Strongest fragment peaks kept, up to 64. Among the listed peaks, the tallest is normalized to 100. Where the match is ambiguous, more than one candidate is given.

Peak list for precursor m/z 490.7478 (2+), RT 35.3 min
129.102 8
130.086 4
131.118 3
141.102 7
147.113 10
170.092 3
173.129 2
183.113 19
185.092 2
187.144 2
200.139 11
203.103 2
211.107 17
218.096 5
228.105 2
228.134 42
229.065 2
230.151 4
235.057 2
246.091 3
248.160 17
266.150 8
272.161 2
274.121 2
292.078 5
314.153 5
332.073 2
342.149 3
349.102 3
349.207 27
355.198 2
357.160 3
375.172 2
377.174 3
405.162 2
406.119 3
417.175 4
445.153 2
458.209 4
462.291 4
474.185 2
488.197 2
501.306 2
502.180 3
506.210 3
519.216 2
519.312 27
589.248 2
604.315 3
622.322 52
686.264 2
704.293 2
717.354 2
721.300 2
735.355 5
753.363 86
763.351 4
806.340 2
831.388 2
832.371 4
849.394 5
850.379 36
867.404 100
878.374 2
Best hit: INMCGLTTK (prob. 0.99)
Formula: C40H73N11O13S2 | Precursor mass error: -2.1 ppm | Cleavages seen: 8 of 8 | Source protein: Aspartate aminotransferase, cytoplasmic (Got1, P05201) | Residues: 388-396 | Protein's organism: Mus musculus | Measured neutral mass: 979.481 Da
Peak assignments: 129.102 is y1-H2O+; 130.086 is y1-NH3+; 147.113 is y1+; 185.092 is int TT-H2O; 200.139 is a2+; 203.103 is int TT; 211.107 is b2-NH3+; 218.096 is int NM-CO; 228.134 is b2+; 230.151 is y2-H2O+; 235.057 is int MC; 246.091 is int NM; 248.160 is y2+; 272.161 is int GLT; 274.121 is int CGL; 292.078 is int MCG; 342.149 is b3-NH3+; 349.102 is int NMC; 349.207 is y3+; 375.172 is int CGLT; 405.162 is int MCGL; 406.119 is int NMCG; 445.153 is b4-NH3+; 462.291 is y4+; 501.306 is y5-H2O+; 502.180 is b5-NH3+; 519.312 is y5+; 604.315 is y6-H2O+; 622.322 is y6+; 735.355 is y7-H2O+; 753.363 is y7+; 849.394 is y8-H2O+; 850.379 is y8-NH3+; 867.404 is y8+

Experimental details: Organisms in this study: Homo sapiens and Mus musculus. Sample conditions: strain: C57BL/6; material: cerebellum; genotype: wild type; extract: whole tissue lysate (8 M urea); method: Orbitrap Exploris 480. Protease used: trypsin. Precursor fragmentation: HCD.